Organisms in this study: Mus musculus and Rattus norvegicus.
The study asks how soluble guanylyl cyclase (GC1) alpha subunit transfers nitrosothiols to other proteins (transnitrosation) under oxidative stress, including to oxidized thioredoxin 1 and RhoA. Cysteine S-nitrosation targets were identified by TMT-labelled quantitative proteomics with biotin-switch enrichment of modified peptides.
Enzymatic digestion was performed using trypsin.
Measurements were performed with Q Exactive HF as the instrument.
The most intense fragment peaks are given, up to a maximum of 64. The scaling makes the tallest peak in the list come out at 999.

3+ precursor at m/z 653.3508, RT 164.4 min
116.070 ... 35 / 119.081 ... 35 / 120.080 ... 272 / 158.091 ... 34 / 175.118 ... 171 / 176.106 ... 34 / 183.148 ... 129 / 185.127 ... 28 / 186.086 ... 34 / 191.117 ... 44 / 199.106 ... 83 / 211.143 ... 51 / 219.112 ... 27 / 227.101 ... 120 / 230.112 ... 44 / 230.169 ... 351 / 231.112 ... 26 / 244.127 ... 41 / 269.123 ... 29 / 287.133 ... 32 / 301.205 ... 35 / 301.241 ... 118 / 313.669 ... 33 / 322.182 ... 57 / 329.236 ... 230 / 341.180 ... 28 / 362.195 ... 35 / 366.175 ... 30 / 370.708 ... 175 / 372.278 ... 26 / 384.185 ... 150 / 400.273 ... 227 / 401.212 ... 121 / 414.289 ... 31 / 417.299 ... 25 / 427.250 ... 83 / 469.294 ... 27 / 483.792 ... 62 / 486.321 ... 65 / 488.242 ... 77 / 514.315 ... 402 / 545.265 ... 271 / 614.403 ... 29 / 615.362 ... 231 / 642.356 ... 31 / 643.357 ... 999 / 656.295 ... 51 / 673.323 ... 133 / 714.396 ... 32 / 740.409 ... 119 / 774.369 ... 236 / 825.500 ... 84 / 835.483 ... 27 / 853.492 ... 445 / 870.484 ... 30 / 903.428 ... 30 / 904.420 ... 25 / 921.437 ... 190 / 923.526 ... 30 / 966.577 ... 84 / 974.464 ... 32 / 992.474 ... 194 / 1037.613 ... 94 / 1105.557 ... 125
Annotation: b4 (643.357) | b6 (853.492) | b3 (514.315) | tag ion (230.169) | Imm-F (120.080) | y5 (545.265) | y7 (774.369) | a4 (615.362) | b1 (329.236) | b2 (400.273) | y9 (992.474) | y8 (921.437) | y1 (175.118) | y3-NH3 (384.185) | y6 (673.323) | internal PI-CO (183.148) | y10 (1105.557) | y3 (401.212) | internal EP (227.101) | b5 (740.409) | a1 (301.241) | b8 (1037.613) | b7 (966.577) | a6 (825.500) | internal EP-CO (199.106) | y4 (488.242) | a3 (486.321) | internal PI (211.143) | y6-NH3 (656.295) | internal TQ (230.112) | internal AF-CO (191.117) | y1-NH3 (158.091) | internal AN (186.086) | y2-NH3 (287.133) | y9-H2O (974.464) | y8-H2O (903.428) | internal LA (185.127) | b6-H2O (835.483) | internal AF (219.112) | a2 (372.278)
First choice: (+229.16)-VANEPILAFTQGSPER
P(correct): 99%
Modifications: a TMT 6/10/11-plex tag on the N-terminus
Theoretical neutral mass: 1957.0472 Da
Mass error: -8.5 ppm
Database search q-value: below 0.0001
Residues whose order the peaks leave open: P14-E15